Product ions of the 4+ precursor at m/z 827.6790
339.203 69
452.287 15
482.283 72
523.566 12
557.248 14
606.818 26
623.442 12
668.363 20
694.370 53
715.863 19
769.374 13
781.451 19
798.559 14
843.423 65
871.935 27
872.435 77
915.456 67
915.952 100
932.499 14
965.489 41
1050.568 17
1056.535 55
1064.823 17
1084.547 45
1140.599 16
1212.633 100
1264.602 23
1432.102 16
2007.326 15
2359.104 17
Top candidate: SLEPLQLPDFPAAVSGPSAFAPGHNIPDHGLR
Conf.: 0.90
Also possible: -
Modified residues: none | Formula: C150H227N41O44 | Share of listed intensity explained: 67% | Bonds covered: 10 of 31 | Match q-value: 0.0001 | Protein match: Mitochondrial antiviral-signaling protein (Mavs, Q8VCF0)
Ions assigned:
ion	m/z
y4	482.283
y6 +PD	694.370
y11	1212.633
y11++	606.818
y13++ +FA	715.863
y16++ +PSA	843.423
y17++ +G	871.935
y18++ +S	915.456
y22++	1084.547
b6	668.363
b7 +L	781.451
b10 +PDF	1140.599
int(PLQ)	339.203
int(PLQL)	452.287
y18++ iso1	915.952

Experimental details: Species sampled: Mus musculus. Experimental condition: strain: 4T1; tumor type: breast cancer; extract: membrane-enriched fraction. The digestion used trypsin. Instrument: Q Exactive; fragmentation: HCD.